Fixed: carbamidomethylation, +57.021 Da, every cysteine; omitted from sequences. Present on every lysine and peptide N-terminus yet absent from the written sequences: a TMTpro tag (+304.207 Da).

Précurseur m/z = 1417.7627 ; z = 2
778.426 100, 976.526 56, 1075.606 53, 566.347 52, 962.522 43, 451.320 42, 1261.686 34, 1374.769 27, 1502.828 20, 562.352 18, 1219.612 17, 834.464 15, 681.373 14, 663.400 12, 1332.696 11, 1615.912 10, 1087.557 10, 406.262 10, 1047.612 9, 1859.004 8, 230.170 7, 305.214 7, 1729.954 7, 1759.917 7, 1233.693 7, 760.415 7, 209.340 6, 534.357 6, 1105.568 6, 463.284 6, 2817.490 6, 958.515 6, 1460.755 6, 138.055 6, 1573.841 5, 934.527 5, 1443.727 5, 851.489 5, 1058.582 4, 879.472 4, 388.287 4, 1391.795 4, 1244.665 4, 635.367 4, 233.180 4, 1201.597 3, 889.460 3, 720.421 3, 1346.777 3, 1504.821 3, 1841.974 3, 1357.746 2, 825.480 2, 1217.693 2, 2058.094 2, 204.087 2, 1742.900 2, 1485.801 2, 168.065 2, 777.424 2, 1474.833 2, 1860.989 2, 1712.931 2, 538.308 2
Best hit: TGVTGNQIWLQINEPTPN[+0.9840]DK
ID confidence: high, 99%
Modifications: deamidation on N18
Bond coverage: 19 of 19
Protein: Myomesin-1 (LOC103059929, A0A9F2WCQ1)
Location: 109-128
Organism: Python bivittatus
Matched peaks:
778.426 100 "y4", 976.526 56 "y6", 1075.606 53 "b8", 566.347 52 "y2", 962.522 43 "b7", 451.320 42 "y1", 1261.686 34 "b9", 1374.769 27 "b10", 1502.828 20 "b11", 562.352 18 "b3", 1219.612 17 "y8", 834.464 15 "b6", 681.373 14 "y3", 663.400 12 "b4", 1332.696 11 "y9", 1615.912 10 "b12", 1087.557 10 "y7-H2O", 406.262 10 "b1", 1047.612 9 "a8", 1859.004 8 "b14", 230.170 7 "none", 305.214 7 "tag ion", 1729.954 7 "b13", 1759.917 7 "y12", 1233.693 7 "a9", 760.415 7 "y4-H2O", 209.340 6 "none", 534.357 6 "a3", 1105.568 6 "y7", 463.284 6 "b2", 2817.490 6 "none", 958.515 6 "y6-H2O", 1460.755 6 "y10", 138.055 6 "none", 1573.841 5 "y11", 934.527 5 "a7", 1443.727 5 "y10-NH3", 851.489 5 "none", 1058.582 4 "b8-NH3", 879.472 4 "y5", 388.287 4 "none", 1391.795 4 "none", 1244.665 4 "b9-NH3", 635.367 4 "none", 233.180 4 "none", 1201.597 3 "y8-H2O", 889.460 3 "none", 720.421 3 "b5", 1346.777 3 "a10", 1504.821 3 "none", 1841.974 3 "b14-NH3", 1357.746 2 "b10-NH3", 825.480 2 "none", 1217.693 2 "none", 2058.094 2 "none", 204.087 2 "none", 1742.900 2 "y12-NH3", 1485.801 2 "b11-NH3", 168.065 2 "none", 777.424 2 "none", 1474.833 2 "a11", 1860.989 2 "none", 1712.931 2 "b13-NH3", 538.308 2 "none"

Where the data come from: Origin (species): Python bivittatus. The protease here was trypsin. Run on Q Exactive HF-X. The peak lists were processed by MaxQuant, which moves fragments of known charge to their 1+ m/z.